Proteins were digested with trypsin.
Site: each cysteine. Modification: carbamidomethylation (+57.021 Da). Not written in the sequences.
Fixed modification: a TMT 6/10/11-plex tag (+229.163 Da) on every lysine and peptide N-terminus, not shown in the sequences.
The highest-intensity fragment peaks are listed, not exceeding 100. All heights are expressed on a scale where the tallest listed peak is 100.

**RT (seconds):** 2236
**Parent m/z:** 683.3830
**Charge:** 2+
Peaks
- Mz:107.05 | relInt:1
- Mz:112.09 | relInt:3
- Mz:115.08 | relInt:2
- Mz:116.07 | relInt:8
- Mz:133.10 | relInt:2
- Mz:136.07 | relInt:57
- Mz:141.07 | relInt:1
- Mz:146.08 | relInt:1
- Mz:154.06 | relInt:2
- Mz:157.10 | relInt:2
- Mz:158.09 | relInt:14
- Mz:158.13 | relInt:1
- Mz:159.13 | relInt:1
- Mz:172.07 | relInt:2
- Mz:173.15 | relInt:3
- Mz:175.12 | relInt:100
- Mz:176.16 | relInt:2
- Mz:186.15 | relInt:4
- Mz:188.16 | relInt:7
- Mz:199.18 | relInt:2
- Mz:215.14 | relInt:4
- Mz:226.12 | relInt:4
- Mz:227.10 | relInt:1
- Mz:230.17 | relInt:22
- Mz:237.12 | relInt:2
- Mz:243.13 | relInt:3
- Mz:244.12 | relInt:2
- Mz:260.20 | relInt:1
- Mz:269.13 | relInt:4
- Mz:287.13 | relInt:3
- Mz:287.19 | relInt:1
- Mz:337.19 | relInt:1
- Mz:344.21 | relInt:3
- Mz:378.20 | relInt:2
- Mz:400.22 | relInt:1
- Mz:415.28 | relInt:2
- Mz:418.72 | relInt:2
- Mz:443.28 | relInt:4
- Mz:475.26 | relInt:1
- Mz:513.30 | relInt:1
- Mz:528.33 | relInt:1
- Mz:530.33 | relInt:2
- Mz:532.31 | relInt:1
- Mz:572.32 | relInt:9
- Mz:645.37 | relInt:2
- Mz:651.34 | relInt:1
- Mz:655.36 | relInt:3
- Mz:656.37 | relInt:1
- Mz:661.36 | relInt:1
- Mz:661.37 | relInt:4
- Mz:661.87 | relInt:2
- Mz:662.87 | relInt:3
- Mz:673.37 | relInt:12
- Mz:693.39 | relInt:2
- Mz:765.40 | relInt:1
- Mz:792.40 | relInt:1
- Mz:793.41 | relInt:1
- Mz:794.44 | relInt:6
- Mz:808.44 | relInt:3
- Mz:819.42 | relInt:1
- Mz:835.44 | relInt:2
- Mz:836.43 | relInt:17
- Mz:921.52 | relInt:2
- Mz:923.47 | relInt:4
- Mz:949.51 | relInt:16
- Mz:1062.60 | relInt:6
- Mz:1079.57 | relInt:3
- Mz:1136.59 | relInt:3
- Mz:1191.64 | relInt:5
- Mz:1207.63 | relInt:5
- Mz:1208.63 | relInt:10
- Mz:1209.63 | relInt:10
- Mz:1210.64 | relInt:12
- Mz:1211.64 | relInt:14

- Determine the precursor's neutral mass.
  Mass (neutral) 1364.751 Da, computed as (m/z − 1.00728) × 2.

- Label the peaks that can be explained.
  175.12 -> y1, 530.33 -> y4, 693.39 -> y5, 794.44 -> y6, 923.47 -> y7, 1079.57 -> y9, 287.19 -> b1, 344.21 -> b2, 443.28 -> b3, 572.32 -> b4, 673.37 -> b5, 836.43 -> b6, 949.51 -> b7, 1062.60 -> b8, 1191.64 -> b9, 158.09 -> y1-NH3, 287.13 -> y2-NH3, 400.22 -> y3-NH3, 513.30 -> y4-NH3, 655.36 -> b5-H2O, 415.28 -> a3, 645.37 -> a5, 808.44 -> a6, 921.52 -> a7, 215.14 -> internal-IE-CO, 243.13 -> internal-IE, 378.20 -> internal-TYL, 112.09 -> immonium R-NH3, 136.07 -> immonium Y, 230.17 -> intact tag

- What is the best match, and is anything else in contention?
  GGVETYLIER [near certain]

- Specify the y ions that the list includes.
  y1, y4, y5, y6, y7 and y9.